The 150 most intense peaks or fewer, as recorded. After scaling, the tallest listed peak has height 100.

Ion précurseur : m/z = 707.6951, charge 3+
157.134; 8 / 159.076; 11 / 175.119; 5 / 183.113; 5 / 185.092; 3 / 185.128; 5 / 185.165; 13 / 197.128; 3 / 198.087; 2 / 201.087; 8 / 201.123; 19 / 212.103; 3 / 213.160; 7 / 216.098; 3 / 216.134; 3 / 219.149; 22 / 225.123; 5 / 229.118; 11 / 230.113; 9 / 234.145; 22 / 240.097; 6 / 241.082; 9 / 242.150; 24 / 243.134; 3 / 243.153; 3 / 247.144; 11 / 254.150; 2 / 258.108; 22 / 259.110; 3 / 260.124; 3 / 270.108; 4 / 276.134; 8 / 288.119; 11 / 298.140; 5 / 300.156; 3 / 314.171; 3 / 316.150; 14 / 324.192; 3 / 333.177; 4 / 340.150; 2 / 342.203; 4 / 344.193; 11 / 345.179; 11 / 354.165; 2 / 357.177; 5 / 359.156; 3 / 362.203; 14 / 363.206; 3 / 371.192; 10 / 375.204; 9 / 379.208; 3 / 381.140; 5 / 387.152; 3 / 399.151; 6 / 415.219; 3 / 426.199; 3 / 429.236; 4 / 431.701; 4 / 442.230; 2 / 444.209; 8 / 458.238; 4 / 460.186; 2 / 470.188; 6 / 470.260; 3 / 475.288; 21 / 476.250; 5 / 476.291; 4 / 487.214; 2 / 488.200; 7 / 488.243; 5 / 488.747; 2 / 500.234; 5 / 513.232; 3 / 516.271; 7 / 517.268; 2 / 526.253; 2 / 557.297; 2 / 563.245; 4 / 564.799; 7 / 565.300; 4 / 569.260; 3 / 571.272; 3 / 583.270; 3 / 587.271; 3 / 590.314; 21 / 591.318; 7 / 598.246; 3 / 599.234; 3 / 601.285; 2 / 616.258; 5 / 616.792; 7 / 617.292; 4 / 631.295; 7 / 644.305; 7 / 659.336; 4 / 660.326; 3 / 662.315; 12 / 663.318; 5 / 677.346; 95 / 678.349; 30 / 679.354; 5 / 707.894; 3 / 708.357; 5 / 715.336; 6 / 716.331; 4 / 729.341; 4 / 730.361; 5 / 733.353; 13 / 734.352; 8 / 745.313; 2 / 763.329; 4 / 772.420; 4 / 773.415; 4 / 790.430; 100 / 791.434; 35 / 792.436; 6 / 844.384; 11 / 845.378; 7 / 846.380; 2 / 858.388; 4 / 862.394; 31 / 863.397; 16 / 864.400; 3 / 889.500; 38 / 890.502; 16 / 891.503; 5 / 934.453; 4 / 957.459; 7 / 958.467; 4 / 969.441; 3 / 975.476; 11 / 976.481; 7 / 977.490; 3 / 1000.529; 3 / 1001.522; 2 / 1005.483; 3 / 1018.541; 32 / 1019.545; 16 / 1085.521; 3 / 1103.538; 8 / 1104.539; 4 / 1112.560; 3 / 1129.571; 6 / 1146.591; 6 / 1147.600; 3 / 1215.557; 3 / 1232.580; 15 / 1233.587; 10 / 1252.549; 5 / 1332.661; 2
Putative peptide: VFQTE[+57.0215]AELQEVISDLQSK
Chance of being right: 0.90
Mods: carbamidomethylation on E5
Chemical formula: C92H149N23O34
Monoisotopic mass: 2120.0637 Da
Precursor error: -0.1 ppm
Backbone bonds with an ion: 15 of 17
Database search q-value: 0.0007
Protein: DNA repair protein RAD50 (RAD50, Q92878)
Protein's organism: Homo sapiens
Order not fixed by the main ion series: V1-F2, S17-K18
Interpreted peaks:
  183.11 int. IS-H2O
  185.17 int. VI-CO
  198.09 int. QS-H2O
  201.09 int. AE
  201.12 int. IS
  212.10 int. QT-H2O
  213.16 int. VI
  216.10 int. QS
  216.13 y2-H2O
  219.15 a2
  225.12 int. EL-H2O
  229.12 int. EV
  230.11 int. QT
  234.15 y2
  240.10 int. E[+57.0215]A-H2O
  242.15 int. LQ
  243.13 int. EL
  243.15 int. LQ iso1
  247.14 b2
  258.11 int. E[+57.0215]A
  259.11 int. E[+57.0215]A iso1
  260.12 int. TE[+57.0215]-CO
  270.11 int. TE[+57.0215]-H2O
  276.13 int. FQ
  288.12 int. TE[+57.0215]
  298.14 int. ISD-H2O
  314.17 int. AEL
  316.15 int. ISD
  324.19 int. EVI-H2O
  342.20 int. EVI
  344.19 y3-H2O
  345.18 y3-NH3
  357.18 int. QEV
  359.16 int. TE[+57.0215]A
  362.20 y3
  363.21 y3 iso1
  371.19 int. ELQ
  375.20 b3
  387.15 int. E[+57.0215]AE
  415.22 int. VISD
  429.24 int. EVIS
  442.23 int. AELQ
  444.21 int. SDLQ
  458.24 b4-H2O
  470.26 int. LQEV
  475.29 y4
  476.25 b4
  476.29 y4 iso1
  487.21 int. QTE[+57.0215]A
  488.20 int. TE[+57.0215]AE
  500.23 int. E[+57.0215]AEL
  563.25 int. FQTE[+57.0215]
  564.80 y10-H2O++
  565.30 y10-H2O++ iso1
  590.31 y5
  591.32 y5 iso1
  644.31 b5-H2O
  659.34 y6-H2O
  660.33 y6-NH3
  662.32 b5
  663.32 b5 iso1
  677.35 y6
  678.35 y6 iso1
  679.35 y6 iso2
  715.34 b6-H2O
  733.35 b6
  734.35 b6 iso1
  772.42 y7-H2O
  790.43 y7
  791.43 y7 iso1
  792.44 y7 iso2
  844.38 b7-H2O
  862.39 b7
  863.40 b7 iso1
  864.40 b7 iso2
  889.50 y8
  890.50 y8 iso1
  891.50 y8 iso2
  957.46 b8-H2O
  958.47 b8-H2O iso1
  975.48 b8
  976.48 b8 iso1
  977.49 b8 iso2
  1000.53 y9-H2O
  1018.54 y9
  1019.55 y9 iso1
  1085.52 b9-H2O
  1103.54 b9
  1104.54 b9 iso1
  1129.57 y10-NH3
  1146.59 y10
  1147.60 y10 iso1
  1215.56 b10-NH3
  1232.58 b10
  1233.59 b10 iso1

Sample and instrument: The sample under study is from Homo sapiens. Crosslinking mass spectrometry of purified recombinant human MRE11-RAD50-NBS1 (MRN) complex bound to DNA in the presence of ATM, to support cryo-EM structural models of DNA end sensing. One crosslinked gel sample was injected twice with two stepped collision energy settings. Sample details: material: purified recombinant MRN complex with ATM and DNA; strain: Expi293F (expression host); treatment: BS3 crosslinking with 80 bp dsDNA, ATP and ATM; extract: in-gel trypsin digest. Protease used: trypsin. Recorded on Orbitrap Exploris 480. The software merged each recognised isotope cluster into one peak at charge 1.